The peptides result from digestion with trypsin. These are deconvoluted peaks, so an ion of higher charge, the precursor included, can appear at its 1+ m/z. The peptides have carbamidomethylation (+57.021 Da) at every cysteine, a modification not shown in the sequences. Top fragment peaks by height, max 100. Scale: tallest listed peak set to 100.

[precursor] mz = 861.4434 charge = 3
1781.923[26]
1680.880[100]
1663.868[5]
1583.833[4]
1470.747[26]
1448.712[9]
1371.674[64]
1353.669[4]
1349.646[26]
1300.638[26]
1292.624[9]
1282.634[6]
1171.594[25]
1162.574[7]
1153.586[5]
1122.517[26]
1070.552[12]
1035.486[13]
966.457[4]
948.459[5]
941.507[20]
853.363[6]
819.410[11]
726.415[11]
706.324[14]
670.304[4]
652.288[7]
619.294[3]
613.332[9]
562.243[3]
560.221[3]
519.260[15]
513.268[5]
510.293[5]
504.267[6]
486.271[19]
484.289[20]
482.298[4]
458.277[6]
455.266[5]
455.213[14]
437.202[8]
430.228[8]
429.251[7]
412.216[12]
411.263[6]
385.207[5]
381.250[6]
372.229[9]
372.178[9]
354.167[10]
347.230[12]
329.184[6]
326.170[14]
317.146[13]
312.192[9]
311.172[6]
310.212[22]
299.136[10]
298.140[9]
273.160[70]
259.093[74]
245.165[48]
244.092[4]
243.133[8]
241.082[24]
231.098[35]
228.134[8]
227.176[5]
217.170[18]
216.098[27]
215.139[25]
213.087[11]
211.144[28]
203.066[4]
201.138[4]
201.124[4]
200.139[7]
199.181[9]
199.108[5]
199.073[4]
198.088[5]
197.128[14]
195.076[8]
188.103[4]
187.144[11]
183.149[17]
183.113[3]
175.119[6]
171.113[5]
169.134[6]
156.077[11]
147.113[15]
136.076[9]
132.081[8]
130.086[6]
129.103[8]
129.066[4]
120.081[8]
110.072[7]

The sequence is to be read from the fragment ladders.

Precursor m/z 861.4434, charge 3+, neutral mass 2581.308 Da.

y ladder (C-terminus first), start = water + proton (19.018):
y1 147.113: +128.095 = K
y3 347.230: +200.117 = a mass that would fit L/I + S, or T + V
y4 484.289: +137.059 = H
y5 613.332: +129.043 = E
y6 726.415: +113.083 = L/I
y8 941.507: +215.092 = a mass that would fit N + T, or Q + S
y9 1070.552: +129.045 = E
y10 1171.594: +101.042 = T
y11 1300.638: +129.044 = E
y12 1371.674: +71.036 = A
y13 1470.747: +99.073 = V
y14 1583.833: +113.086 = L/I
y15 1680.880: +97.047 = P
y16 1781.923: +101.043 = T
Step from the last y ion to MH+: 800.39 = a stretch that the mass alone does not identify

The b series is read from the N-terminus and starts from a proton (1.007):
b2 259.093: +258.086 = maybe E + E
b3 372.178: +113.085 = L/I

Given the precursor mass, the b ion at 372.178 and the y ion at 1781.923 break bonds that are 429.22 apart: a stretch that the mass alone does not identify

Sequence with mass gaps: [258.086 Da]L[429.22 Da]TPLVAETE[215.092 Da]LEH[200.117 Da]K. Leu and Ile weigh the same, so both are written L.

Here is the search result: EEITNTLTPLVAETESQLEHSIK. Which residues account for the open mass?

258.086: EE, 258.085 by calculation
429.22: TNTL, 429.222 by calculation
215.092: SQ, 215.091 by calculation
200.117: SI, 200.116 by calculation
Calculated mass 2581.312 Da; observed 2581.308 Da.

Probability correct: 99%
Ions assigned: 1680.88 (y15+) | 259.09 (b2+) | 1371.67 (y12+) | 231.10 (a2+) | 211.14 (int. PL) | 216.10 (int. TN) | 1781.92 (y16+) | 1470.75 (y13+) | 1300.64 (y11+) | 215.14 (int. IT) | 1171.59 (y10+) | 241.08 (b2-H2O+) | 310.21 (int. PLV) | 941.51 (y8+) | 484.29 (y4+) | 183.15 (int. PL-CO) | 147.11 (y1+) | 197.13 (int. IT-H2O) | 455.21 (b4-H2O+) | 317.15 (int. TNT) | 1070.55 (y9+) | 347.23 (y3+) | 726.42 (y6+) | 187.14 (int. IT-CO) | 299.14 (int. TNT-H2O) | 354.17 (b3-H2O+) | 613.33 (y5+) | 372.18 (b3+) | 312.19 (int. LTP) | 430.23 (int. ITNT) | 243.13 (int. EI) | 129.10 (y1-H2O+) | 110.07 (imm H) | 329.18 (int. ITN) | 411.26 (int. TPLV) | 130.09 (y1-NH3+) | 311.17 (int. ITN-H2O) | 1282.63 (y11-H2O+) | 381.25 (int. PLVA) | 510.29 (int. PLVAE) | 1153.59 (y10-H2O+) | 171.11 (int. VA) | 1663.87 (y15-NH3+) | 199.11 (int. TP) | 198.09 (int. TN-H2O) | 670.30 (b6-H2O+) | 201.12 (int. SI) | 188.10 (int. TN-CO) | 1353.67 (y12-H2O+) | 1583.83 (y14+) | 183.11 (int. SI-H2O)